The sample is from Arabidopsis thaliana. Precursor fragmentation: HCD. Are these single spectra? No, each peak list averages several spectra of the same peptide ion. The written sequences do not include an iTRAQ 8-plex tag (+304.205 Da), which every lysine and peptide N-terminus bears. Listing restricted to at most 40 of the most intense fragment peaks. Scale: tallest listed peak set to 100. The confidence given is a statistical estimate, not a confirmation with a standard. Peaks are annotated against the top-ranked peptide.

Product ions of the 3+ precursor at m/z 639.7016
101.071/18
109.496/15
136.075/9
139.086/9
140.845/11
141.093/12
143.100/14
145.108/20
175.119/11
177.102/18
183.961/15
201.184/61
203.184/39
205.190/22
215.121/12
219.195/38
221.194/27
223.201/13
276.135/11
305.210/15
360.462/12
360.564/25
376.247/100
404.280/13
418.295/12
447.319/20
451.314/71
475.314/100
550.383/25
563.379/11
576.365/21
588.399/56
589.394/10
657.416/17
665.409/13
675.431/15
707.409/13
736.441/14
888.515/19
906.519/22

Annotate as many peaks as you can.
  451.31 y1 +K
  550.38 y2 +V
  665.41 y3 +D
  736.44 y4 +A
  376.25 b1 +A
  475.31 b2 +V
  588.40 b3 +L
  675.43 b4 +S
  906.52 b7 +SSG
  657.42 b4-H2O
  447.32 a2
  276.14 internal-FQ
  101.07 imm(Q)
  305.21 whole tag
  589.39 b3 iso1

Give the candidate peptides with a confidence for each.
AVLSSSGFQADVK
Confidence: very high

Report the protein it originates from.
Proteasome subunit beta type-1 (PBF1, P42742), residues 56 to 68.